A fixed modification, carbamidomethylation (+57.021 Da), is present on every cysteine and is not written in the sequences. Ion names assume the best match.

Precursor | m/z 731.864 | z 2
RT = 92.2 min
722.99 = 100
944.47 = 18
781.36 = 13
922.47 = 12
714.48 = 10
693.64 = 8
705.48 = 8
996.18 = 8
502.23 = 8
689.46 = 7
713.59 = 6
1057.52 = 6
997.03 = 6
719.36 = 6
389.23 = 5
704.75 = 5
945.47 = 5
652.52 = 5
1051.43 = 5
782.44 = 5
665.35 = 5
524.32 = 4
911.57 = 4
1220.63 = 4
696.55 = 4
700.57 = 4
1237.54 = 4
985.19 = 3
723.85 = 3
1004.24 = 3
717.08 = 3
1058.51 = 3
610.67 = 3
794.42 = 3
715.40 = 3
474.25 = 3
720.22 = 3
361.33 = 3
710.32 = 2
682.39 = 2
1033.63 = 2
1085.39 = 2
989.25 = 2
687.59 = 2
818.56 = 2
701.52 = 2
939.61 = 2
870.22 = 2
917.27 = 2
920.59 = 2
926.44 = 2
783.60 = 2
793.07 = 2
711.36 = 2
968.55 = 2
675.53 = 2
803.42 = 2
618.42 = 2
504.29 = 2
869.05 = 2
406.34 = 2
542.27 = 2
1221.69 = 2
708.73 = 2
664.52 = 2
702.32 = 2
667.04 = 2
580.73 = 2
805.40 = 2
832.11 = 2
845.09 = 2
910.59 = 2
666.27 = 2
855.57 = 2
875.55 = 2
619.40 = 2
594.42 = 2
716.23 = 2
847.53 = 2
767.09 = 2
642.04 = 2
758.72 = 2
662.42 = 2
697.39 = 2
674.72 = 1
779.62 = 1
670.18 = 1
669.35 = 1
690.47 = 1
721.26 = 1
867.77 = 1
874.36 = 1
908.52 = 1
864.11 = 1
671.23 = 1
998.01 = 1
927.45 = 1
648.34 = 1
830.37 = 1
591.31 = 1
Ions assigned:
| m/z | ion |
|---|---|
| 361.33 | y3 +LTK |
| 524.32 | y4 +Y |
| 652.52 | y5 +Q |
| 781.36 | y6 +E |
| 944.47 | y7 +Y |
| 1057.52 | y8 +L |
| 1220.63 | y9 +Y |
| 682.39 | b5 |
| 389.23 | b3-NH3 |
| 502.23 | b4-NH3 |
| 665.35 | b5-NH3 |
| 794.42 | b6-NH3 |
| 922.47 | b7-NH3 |
| 1085.39 | b8-NH3 |
| 722.99 | parent-H2O^2 |
| 666.27 | b5-NH3+i |
| 782.44 | y6+i |
| 945.47 | y7+i |
| 1058.51 | y8+i |
| 1221.69 | y9+i |
Rank 1: QNYLYEQYLTK
ID confidence: 99%
Modified residues: none
Chemical formula: C68H99N15O21
Monoisotopic mass: 1461.7140 Da
Explained intensity: 50%
Cleavages seen: 7 of 10
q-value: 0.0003
Measured neutral mass: 1461.713 Da

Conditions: The material is from Magallana gigas. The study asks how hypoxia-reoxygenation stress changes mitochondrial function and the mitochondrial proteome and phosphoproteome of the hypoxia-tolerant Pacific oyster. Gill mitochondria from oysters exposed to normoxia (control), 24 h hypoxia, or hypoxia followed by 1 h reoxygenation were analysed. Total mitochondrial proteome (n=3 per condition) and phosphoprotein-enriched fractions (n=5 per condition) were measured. Enzyme used for proteolysis: trypsin. Fragmentation technique: CID. Fragment m/z values are accurate only to about 0.5.